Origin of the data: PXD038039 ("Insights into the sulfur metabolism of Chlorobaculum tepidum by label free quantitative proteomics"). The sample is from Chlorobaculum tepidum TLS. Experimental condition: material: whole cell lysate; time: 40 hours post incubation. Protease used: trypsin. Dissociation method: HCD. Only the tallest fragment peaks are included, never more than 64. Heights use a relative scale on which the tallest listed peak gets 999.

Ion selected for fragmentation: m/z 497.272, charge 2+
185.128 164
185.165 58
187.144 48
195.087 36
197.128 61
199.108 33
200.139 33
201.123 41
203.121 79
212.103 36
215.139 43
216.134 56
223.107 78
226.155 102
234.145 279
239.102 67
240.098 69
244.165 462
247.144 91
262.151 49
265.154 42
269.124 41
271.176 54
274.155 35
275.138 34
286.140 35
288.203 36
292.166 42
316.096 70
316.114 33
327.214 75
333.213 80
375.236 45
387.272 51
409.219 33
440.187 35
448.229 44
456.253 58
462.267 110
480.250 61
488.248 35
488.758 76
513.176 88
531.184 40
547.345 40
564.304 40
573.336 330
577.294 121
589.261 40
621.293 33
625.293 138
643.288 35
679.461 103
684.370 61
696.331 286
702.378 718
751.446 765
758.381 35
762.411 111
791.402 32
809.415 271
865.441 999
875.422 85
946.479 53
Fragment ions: 409.219 -> y3, 625.293 -> y5, 696.331 -> y6, 809.415 -> y7, 185.128 -> b2, 791.402 -> y7-18, 488.758 -> prec-17^2+
Top hit: AIIAESYAR
Confidence in the match: 90%
Other contenders: n/a
Modified residues: none | Molecular formula: C44H72N12O14 | Matched intensity: 13% | Bond coverage: 4 of 8 | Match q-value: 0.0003 | Protein's organism: Chlorobaculum tepidum | Precursor neutral mass: 992.529 Da